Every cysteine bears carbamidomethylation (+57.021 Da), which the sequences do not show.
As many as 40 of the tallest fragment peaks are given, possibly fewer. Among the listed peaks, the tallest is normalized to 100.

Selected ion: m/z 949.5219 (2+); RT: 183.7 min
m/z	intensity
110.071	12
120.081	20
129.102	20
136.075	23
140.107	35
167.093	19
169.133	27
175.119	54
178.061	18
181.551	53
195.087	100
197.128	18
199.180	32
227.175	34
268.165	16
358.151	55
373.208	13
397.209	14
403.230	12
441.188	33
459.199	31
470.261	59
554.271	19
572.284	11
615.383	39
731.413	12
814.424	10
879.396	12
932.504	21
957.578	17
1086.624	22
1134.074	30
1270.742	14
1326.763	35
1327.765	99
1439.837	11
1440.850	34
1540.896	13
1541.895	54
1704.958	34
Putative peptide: GHYTIGK[+56.0262]EIIDLVLDR (prob. 40%)
Fragment annotation: 175.119: y1 | 403.230: y3 | 615.383: y5 | 1326.763: y11 | 1439.837: y12 | 1540.896: y13 | 195.087: b2 | 358.151: b3 | 459.199: b4 | 572.284: b5 | 441.188: b4-H2O | 554.271: b5-H2O | 167.093: a2 | 110.071: H immonium | 136.075: Y immonium

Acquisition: The study's record names Escherichia coli and Homo sapiens. Sample conditions: strain: A549; material: cells; treatment: 4% formaldehyde fixation; dose: 1 mM labeling reagent; time: 30 min labeling; medium: Ham's F-12K with 10% FBS. Digestion protease: trypsin. These are HCD spectra acquired on Orbitrap Eclipse.